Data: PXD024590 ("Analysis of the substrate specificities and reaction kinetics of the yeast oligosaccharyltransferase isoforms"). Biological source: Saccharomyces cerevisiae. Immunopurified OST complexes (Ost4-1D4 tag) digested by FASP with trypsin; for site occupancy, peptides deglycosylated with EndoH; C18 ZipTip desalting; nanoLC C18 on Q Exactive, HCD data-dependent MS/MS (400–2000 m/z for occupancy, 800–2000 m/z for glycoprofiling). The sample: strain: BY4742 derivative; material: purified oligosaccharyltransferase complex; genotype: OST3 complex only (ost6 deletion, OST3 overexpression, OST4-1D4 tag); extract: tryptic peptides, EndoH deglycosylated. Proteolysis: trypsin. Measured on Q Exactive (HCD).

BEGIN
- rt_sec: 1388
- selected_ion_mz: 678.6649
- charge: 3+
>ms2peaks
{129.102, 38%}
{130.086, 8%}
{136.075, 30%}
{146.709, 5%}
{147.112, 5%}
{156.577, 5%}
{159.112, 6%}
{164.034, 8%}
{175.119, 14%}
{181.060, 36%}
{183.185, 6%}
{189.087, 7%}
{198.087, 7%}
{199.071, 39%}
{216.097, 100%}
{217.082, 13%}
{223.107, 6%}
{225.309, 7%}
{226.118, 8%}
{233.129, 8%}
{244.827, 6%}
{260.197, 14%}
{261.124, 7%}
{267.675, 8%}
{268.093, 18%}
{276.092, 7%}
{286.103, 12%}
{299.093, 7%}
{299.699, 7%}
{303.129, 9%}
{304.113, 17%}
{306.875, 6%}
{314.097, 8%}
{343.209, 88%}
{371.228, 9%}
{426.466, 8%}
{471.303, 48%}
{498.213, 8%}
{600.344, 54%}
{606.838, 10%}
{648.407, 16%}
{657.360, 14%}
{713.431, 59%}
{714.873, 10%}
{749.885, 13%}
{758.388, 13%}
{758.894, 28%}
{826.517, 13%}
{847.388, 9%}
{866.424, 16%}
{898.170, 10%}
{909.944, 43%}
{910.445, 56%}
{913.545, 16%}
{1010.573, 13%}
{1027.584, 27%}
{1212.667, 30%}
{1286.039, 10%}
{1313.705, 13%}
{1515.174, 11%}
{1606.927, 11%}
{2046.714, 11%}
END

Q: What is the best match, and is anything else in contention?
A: SQSSESDTGQNSIIEKPAR (almost certain, 99%)

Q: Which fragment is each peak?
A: 216.10 [b2+], 343.21 [y3+], 713.43 [y6+], 910.45 [y17++ M+1], 600.34 [y5+], 471.30 [y4+], 909.94 [y17++], 199.07 [b2-NH3+], 1212.67 [y11+], 1027.58 [y9+], 304.11 [int SSE], 913.55 [y8+], 866.42 [y16++], 657.36 [y12++], 175.12 [y1+], 758.39 [y14++], 217.08 [int SE], 826.52 [y7+], 1313.71 [y12+], 286.10 [b3-NH3+], 606.84 [y11++], 714.87 [y13++], 371.23 [int IEK], 303.13 [b3+], 198.09 [b2-H2O+], 189.09 [int SE-CO]

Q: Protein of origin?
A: Bud site selection protein 8 (BUD8, P41698), residues 440 to 458.